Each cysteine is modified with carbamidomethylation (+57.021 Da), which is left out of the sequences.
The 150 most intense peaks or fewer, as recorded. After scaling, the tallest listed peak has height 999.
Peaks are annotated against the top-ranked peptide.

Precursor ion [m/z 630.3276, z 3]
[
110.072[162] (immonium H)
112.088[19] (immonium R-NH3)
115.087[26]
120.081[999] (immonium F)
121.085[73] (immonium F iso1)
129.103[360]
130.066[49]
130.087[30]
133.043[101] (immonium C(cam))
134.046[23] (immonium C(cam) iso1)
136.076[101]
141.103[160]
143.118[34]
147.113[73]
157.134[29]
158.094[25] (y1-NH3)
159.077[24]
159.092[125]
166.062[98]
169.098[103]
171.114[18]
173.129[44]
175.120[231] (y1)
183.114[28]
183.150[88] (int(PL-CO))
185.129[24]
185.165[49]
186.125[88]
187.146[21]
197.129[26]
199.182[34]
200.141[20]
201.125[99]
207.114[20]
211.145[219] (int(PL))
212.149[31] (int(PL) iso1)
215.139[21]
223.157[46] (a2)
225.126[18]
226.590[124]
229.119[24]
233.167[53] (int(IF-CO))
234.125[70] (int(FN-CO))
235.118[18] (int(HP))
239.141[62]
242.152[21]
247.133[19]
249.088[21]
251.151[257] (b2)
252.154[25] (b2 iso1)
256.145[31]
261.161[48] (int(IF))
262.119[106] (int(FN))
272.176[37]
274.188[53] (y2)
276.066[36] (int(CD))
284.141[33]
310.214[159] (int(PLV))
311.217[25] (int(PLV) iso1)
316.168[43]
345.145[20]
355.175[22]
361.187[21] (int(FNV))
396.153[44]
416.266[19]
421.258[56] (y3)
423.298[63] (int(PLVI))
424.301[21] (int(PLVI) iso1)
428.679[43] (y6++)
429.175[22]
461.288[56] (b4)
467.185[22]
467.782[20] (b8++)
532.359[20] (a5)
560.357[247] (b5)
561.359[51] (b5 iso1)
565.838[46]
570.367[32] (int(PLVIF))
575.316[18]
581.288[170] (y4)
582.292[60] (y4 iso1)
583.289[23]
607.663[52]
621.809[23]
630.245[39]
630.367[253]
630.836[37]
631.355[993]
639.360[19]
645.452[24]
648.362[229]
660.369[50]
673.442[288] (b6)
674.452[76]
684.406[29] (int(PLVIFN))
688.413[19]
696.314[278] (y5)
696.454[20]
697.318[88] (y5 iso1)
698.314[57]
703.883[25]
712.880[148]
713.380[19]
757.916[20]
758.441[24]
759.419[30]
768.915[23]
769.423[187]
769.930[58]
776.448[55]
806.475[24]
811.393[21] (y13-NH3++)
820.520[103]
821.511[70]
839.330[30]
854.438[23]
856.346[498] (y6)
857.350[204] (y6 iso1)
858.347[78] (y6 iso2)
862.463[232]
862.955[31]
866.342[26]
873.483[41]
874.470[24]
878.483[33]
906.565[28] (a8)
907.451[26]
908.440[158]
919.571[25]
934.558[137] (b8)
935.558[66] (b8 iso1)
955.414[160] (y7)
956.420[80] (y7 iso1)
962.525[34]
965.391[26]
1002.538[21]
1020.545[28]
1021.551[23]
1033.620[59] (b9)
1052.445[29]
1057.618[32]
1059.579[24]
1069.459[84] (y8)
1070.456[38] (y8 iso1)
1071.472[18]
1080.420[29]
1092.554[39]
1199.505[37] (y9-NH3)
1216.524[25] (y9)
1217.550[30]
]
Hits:
* IHPLVIFNVCDCFVR - almost certain, 99%
Error: +6.4 ppm
Matched intensity: 50%
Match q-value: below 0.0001
Residues the ladder does not order: I1-H2, P3-L4

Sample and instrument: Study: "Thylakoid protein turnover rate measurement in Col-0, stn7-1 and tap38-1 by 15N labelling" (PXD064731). Biological source: Arabidopsis thaliana. The study asks how state transitions affect thylakoid protein turnover in Arabidopsis. In vivo 15N labelling was used to measure turnover rates in wild type Col-0 and in stn7-1 and tap38-1 knockout mutants, which are locked in State I and State II respectively. Only two wild-type runs, at labelling time points T0 and T1, are present here. Sample conditions: strain: Col-0; genotype: wild type; treatment: 15N metabolic labelling. Digested with trypsin. For these measurements the instrument was Orbitrap Exploris 240 and fragmentation was done by HCD.